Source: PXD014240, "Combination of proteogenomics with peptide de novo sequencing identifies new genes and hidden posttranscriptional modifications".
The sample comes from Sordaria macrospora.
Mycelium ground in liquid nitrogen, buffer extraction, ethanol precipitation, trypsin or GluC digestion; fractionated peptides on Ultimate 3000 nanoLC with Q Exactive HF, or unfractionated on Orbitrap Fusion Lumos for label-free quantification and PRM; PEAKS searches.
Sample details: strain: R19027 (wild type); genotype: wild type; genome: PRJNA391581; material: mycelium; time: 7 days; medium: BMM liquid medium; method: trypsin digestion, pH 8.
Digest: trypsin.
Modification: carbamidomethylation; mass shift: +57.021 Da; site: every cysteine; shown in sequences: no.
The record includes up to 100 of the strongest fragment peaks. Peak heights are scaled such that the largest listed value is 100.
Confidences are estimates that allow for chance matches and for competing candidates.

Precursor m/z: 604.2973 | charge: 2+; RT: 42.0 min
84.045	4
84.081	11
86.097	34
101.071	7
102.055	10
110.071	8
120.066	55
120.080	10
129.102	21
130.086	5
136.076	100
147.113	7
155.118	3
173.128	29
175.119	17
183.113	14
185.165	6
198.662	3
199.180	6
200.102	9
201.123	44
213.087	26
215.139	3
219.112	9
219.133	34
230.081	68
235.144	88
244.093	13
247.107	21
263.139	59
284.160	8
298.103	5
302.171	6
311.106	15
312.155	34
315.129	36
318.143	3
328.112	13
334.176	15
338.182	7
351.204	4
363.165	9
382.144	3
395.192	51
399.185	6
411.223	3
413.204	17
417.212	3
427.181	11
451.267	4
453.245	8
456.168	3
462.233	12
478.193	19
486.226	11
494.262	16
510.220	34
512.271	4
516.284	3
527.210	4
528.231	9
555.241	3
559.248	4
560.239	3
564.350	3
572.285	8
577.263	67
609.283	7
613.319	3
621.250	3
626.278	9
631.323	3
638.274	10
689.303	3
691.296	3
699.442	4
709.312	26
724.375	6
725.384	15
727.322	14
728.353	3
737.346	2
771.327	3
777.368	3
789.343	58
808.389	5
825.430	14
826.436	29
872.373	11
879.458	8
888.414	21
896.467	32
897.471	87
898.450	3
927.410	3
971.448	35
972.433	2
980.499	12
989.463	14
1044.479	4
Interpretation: VYAQDPDVTVT (very strong, 99%)
PTMs: none
Formula: C53H82N12O20
Backbone bonds with an ion: 8 of 10
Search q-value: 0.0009
From protein: Calpain catalytic domain-containing protein (SMACR_04079, A0A8S8ZMG9)
Peptide ends: one end was not made by the enzyme
What each peak is: Q-NH3 immonium (84.045) | Q immonium (101.071) | y1-H2O (102.055) | y1 (120.066) | Y immonium (136.076) | y2-H2O (201.123) | y2 (219.133) | a2 (235.144) | b2 (263.139) | y3-H2O (302.171) | internal-PDV (312.155) | internal-AQD (315.129) | internal-DPD (328.112) | b3 (334.176) | internal-YAQ (363.165) | internal-PDVT (413.204) | internal-DPDV (427.181) | b4 (462.233) | internal-YAQD (478.193) | internal-PDVTV (512.271) | b5-H2O (559.248) | b5-NH3 (560.239) | b5 (577.263) | y6-H2O (613.319) | y6 (631.323) | y7-H2O (728.353) | b7-H2O (771.327) | b7 (789.343) | b8 (888.414) | b9-H2O (971.448) | b9-NH3 (972.433) | b9 (989.463)